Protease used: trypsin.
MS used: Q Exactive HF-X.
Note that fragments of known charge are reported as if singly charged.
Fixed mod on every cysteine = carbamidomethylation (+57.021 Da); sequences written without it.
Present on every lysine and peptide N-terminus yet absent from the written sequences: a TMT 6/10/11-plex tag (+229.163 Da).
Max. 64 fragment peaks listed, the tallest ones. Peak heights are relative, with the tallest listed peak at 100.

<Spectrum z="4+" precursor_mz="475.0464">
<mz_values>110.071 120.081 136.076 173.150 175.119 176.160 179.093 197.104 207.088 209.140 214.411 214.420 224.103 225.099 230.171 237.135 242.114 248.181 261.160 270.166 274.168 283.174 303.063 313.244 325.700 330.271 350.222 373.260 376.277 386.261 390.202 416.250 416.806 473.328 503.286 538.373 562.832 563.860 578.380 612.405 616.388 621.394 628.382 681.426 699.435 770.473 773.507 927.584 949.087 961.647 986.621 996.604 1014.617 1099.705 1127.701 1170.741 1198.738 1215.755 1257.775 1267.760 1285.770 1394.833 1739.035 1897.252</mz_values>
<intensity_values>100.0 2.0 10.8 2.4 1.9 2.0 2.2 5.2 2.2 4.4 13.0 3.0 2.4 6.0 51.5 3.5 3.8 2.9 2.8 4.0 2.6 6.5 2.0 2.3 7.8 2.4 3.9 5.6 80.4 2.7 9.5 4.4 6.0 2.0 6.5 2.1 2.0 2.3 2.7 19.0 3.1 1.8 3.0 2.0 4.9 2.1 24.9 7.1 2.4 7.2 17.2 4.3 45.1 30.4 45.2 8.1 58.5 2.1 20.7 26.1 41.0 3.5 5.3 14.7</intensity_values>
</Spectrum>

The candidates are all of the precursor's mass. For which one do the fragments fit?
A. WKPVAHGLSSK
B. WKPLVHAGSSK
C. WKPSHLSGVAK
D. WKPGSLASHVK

D; WKPGSLASHVK.

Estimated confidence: 99%
Fragment annotation:
immonium H	110.071
y1	376.277
b7	1198.738
whole tag	230.171
b6	1127.701
b5	1014.617
b8	1285.770
a6	1099.705
b8-H2O	1267.760
b2	773.507
a8	1257.775
y3	612.405
a5	986.621
a7	1170.741
b4	927.584
internal-SH	225.099
internal-SH-CO	197.104
y4	699.435
b1	416.250
internal-HV-CO	209.140
b5-H2O	996.604
y4 2+	350.222
internal-PGS	242.114
internal-HV	237.135
prec 2+	949.087
internal-PGS-H2O	224.103
internal-SH-H2O	207.088
y5	770.473
y9 2+	562.832
y4-H2O	681.426